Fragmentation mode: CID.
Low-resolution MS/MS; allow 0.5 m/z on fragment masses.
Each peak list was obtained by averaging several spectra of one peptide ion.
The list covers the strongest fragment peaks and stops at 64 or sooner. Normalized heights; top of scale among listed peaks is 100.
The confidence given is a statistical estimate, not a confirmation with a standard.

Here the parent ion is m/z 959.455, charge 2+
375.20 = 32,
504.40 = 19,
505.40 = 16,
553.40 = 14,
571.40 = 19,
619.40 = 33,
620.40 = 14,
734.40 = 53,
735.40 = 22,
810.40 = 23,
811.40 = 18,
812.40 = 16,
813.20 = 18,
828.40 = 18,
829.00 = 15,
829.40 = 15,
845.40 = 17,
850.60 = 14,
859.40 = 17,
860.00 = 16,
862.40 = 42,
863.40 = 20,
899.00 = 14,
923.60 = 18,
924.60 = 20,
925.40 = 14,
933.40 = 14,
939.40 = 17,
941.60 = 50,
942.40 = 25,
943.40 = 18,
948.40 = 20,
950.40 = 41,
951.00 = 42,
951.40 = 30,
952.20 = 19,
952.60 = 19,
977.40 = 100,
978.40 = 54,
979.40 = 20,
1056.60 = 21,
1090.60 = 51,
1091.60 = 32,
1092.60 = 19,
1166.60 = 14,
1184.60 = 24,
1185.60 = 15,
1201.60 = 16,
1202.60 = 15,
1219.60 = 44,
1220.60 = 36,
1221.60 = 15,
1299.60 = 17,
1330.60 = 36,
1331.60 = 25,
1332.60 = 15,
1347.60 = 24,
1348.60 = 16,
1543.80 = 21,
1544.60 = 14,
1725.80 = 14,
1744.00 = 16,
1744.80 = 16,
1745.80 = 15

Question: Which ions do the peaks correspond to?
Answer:
375.20 y(3)+
504.40 y(4)+
619.40 y(5)+
734.40 y(6)+
862.40 y(7)+
977.40 y(8)+
1090.60 y(9)+
1219.60 y(10)+
1347.60 y(11)+
859.40 y(14)++
571.40 b(5)+
828.40 b(7)+
941.60 b(8)+
1056.60 b(9)+
1184.60 b(10)+
1299.60 b(11)+
1543.80 b(13)+
845.40 y(7)-NH3+
1201.60 y(10)-H2O+
1330.60 y(11)-NH3+
850.60 y(14)-H2O++
553.40 b(5)-H2O+
810.40 b(7)-H2O+
923.60 b(8)-H2O+
924.60 b(8)-NH3+
1166.60 b(10)-H2O+
1725.80 b(15)-H2O+
950.40 precursor-H2O++
620.40 y(5)+ M+1
735.40 y(6)+ M+1
863.40 y(7)+ M+1
925.40 b(8)-NH3+ M+1
942.40 b(8)+ M+1
978.40 y(8)+ M+1
1091.60 y(9)+ M+1
1185.60 b(10)+ M+1
1220.60 y(10)+ M+1
1331.60 y(11)-NH3+ M+1
1348.60 y(11)+ M+1

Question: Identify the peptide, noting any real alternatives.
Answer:
1) SLQEIQELDQDDESLR (firm)

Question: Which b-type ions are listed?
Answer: b5, b7, b8, b9, b10, b11 and b13.